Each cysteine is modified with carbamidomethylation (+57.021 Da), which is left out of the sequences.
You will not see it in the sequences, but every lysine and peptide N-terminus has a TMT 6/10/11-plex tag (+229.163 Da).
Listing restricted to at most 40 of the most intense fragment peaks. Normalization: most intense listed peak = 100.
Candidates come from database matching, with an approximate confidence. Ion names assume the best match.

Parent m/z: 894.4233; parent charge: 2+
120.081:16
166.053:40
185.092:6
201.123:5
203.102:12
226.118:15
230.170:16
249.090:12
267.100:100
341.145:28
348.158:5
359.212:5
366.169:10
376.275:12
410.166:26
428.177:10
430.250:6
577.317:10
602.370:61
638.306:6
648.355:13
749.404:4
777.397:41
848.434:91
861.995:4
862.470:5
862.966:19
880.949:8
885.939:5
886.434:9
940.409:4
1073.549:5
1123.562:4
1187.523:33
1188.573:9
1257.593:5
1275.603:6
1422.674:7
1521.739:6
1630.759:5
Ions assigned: {"120.08": "imm F", "166.05": "y1", "201.12": "int. VT", "203.10": "y2-CH4SO", "226.12": "int. PQ", "230.17": "intact tag", "249.09": "y2-H2O", "267.10": "y2", "341.15": "int. PQD", "348.16": "y3-H2O", "359.21": "b1", "366.17": "y3", "428.18": "int. PQDS", "430.25": "b2", "577.32": "b3", "648.36": "b4", "749.40": "a5", "777.40": "b5", "848.43": "b6", "940.41": "y8", "1073.55": "b8", "1188.57": "b9", "1257.59": "b10-H2O", "1275.60": "b10", "1422.67": "b11", "1521.74": "b12"}
Sequence: EAFAEAPQDSFVTM[Oxidation]
Est. probability: 99%
PTMs: oxidation on M14 | Formula: C76[13C]4H119N16[15N]O27S | Error: +1.9 ppm | Matched intensity: 70% | Cleavages seen: 12 of 13 | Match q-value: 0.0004 | Neutral mass: 1786.832 Da | Stretches of unproven order: P7-Q8

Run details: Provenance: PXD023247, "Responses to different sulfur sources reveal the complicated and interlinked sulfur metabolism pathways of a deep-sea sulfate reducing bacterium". This one is from Oceanidesulfovibrio marinus. Sample conditions: run type: fraction series; strain: CS1; material: cells. Protease: trypsin. The measurements used Q Exactive Plus as the mass spectrometer and HCD for fragmentation.